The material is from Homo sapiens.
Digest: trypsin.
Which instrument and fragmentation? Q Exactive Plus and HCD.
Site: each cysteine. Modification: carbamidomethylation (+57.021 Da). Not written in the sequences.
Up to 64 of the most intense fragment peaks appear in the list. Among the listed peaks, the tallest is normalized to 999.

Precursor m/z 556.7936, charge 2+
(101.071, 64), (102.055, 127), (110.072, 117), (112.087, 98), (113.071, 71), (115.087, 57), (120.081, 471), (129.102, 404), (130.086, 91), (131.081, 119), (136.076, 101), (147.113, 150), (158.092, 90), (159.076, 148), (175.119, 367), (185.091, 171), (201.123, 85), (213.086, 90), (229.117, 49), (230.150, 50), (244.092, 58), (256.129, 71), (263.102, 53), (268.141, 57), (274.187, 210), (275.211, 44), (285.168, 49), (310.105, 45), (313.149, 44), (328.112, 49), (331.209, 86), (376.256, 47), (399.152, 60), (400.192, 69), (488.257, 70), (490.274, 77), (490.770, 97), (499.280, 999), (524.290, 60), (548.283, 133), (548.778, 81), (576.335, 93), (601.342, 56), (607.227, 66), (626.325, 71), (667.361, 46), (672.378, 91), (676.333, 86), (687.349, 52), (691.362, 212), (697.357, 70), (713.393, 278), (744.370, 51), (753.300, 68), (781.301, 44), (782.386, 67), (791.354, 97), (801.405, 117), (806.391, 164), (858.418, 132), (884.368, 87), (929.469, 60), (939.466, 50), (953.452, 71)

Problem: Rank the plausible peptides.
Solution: DQRPVGEVGR (95%)

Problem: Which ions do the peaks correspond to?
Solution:
immonium Q	101.07
immonium E	102.06
immonium R-NH3	112.09
y_1-NH3	158.09
y_1	175.12
b_2	244.09
y_3	331.21
b_3	400.19
y_9-H2O++	490.27
y_9-NH3++	490.77
y_9++	499.28
p-NH3++	548.28
y_7	713.39